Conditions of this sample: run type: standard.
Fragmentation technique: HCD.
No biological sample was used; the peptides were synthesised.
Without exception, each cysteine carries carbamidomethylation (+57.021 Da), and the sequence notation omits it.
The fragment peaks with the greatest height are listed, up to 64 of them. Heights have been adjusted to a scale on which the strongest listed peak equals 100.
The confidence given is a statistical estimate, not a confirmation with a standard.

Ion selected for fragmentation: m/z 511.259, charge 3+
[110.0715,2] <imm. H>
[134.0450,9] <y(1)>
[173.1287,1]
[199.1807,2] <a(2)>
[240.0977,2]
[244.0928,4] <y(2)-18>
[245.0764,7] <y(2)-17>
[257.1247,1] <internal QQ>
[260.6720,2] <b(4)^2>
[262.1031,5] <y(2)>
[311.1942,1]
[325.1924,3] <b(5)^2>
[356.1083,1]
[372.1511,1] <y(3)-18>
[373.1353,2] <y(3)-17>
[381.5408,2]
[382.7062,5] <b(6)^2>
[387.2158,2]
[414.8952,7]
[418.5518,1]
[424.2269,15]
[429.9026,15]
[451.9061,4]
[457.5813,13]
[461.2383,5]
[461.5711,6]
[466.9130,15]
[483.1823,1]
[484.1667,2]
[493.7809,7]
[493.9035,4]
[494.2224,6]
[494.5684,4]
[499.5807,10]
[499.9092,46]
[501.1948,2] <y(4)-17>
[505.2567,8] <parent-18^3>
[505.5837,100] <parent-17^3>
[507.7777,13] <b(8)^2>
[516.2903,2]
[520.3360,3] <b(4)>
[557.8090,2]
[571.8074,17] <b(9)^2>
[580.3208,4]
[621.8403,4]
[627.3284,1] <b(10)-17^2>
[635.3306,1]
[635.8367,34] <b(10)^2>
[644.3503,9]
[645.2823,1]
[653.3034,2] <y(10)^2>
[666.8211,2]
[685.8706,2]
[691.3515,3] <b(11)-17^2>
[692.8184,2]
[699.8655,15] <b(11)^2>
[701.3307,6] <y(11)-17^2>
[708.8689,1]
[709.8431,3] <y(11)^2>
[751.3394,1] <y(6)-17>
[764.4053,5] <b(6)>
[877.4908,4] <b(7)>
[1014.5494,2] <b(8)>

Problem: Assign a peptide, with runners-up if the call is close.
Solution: ILRHEDIHQQQD [near certain]